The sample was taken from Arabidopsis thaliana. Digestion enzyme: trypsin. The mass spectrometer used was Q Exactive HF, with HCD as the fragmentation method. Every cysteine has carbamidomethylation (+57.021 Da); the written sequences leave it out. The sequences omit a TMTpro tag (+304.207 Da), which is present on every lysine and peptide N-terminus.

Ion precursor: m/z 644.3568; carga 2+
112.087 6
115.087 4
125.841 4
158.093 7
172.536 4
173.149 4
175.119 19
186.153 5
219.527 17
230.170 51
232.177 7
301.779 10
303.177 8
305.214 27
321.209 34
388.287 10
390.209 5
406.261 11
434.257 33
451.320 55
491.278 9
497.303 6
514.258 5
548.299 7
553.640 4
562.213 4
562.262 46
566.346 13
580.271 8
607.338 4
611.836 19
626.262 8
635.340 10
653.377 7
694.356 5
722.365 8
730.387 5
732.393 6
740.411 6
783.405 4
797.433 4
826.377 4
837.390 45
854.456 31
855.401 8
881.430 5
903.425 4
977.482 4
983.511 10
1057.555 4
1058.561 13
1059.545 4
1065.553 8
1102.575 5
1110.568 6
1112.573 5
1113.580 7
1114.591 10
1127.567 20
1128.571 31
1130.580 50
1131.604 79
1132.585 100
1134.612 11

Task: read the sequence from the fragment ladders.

Given a precursor m/z of 644.3568 and a charge of 2+, the neutral mass equals 1286.699 Da.

y-ion ladder, read starting at the C-terminus, from H2O plus a proton (19.018):
y1 451.320: +432.302 = K(+304.21)
y2 566.346: +115.026 = D
y3 653.377: +87.031 = S
y4 740.411: +87.034 = S
y5 797.433: +57.022 = G
y6 854.456: +57.023 = G
MH+ - last y ion: 433.25 = E with the terminal +304.21

We read the b series from the N-terminus, starting from a proton (1.007):
b1 434.257: +433.250 = E with the terminal +304.21
b2 491.278: +57.021 = G
b3 548.299: +57.021 = G
b5 722.365: +174.066 = maybe S + S
b6 837.390: +115.025 = D
Going from the last b ion to the whole peptide (MH+ minus water): 432.31 = K(+304.21)

Peptide match EGGSSDK; calc. mass 1286.696 Da.

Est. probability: 0.99
Assigned peaks: {"intact tag": 305.214, "a1": 406.261, "b1": 434.257, "y1": 451.320, "b2": 491.278, "b3": 548.299, "y2": 566.346, "y3": 653.377, "b5": 722.365, "y4": 740.411, "y5": 797.433, "b6": 837.390, "y6": 854.456}